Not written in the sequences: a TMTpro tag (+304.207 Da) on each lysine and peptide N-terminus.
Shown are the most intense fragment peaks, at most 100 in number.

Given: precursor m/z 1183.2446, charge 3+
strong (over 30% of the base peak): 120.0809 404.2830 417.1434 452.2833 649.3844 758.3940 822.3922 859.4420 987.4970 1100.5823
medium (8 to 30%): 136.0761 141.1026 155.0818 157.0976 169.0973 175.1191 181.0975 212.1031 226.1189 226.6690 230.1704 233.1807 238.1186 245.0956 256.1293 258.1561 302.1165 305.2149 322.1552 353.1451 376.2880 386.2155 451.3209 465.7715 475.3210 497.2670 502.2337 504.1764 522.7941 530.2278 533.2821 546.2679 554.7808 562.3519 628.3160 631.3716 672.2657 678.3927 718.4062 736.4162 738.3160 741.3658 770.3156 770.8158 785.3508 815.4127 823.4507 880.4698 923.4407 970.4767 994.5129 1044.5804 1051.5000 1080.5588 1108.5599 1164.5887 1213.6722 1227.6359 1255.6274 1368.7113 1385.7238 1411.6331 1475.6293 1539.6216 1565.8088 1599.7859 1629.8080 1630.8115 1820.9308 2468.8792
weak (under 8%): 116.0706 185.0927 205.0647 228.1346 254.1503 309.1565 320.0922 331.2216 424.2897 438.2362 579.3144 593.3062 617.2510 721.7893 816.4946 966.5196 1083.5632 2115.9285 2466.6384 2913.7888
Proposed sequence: VASSSSGNNFLSGSPASPM(+15.99)GDILQTPQFQM(+15.99)R (99%)
Precursor mass error: +2.1 ppm
Share of listed intensity explained: 58%
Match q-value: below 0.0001
Protein match: Nuclear mitotic apparatus protein 1 (NUMA1, Q14980)
Position in protein: 187-217
Observed mass: 3546.712 Da
Assignments:
- immonium F, 120.0809
- y1, 175.1191
- internal-SPA-H2O, 238.1186
- internal-SPA, 256.1293
- y2-CH4SO, 258.1561
- internal-PM(+15.99)G, 302.1165
- intact tag, 305.2149
- internal-M(+15.99)GD, 320.0922
- y2, 322.1552
- a1, 376.2880
- y3-CH4SO, 386.2155
- b1, 404.2830
- internal-PM(+15.99)GD, 417.1434
- b2, 475.3210
- internal-PM(+15.99)GDI, 530.2278
- y4-CH4SO, 533.2821
- b3, 562.3519
- b4-H2O, 631.3716
- b4, 649.3844
- b5-H2O, 718.4062
- b5, 736.4162
- y6-CH4SO, 758.3940
- y6, 822.3922
- b6, 823.4507
- y7-CH4SO, 859.4420
- b7, 880.4698
- y7, 923.4407
- a8, 966.5196
- y8-CH4SO, 987.4970
- b8, 994.5129
- y8, 1051.5000
- a9, 1080.5588
- y9-CH4SO, 1100.5823
- b9, 1108.5599
- y9, 1164.5887
- y10-CH4SO, 1213.6722
- a10, 1227.6359
- b10, 1255.6274
- b11, 1368.7113
- y12-CH4SO, 1385.7238
- b14, 1599.7859
- y14-CH4SO, 1629.8080
- y14-CH4SO iso1, 1630.8115

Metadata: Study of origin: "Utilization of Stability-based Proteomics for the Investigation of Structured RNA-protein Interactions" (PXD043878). The sample is from Homo sapiens. The sample: strain: LNCaP; material: nuclear lysate. The protease here was trypsin. Instrument: Orbitrap Exploris 480, HCD.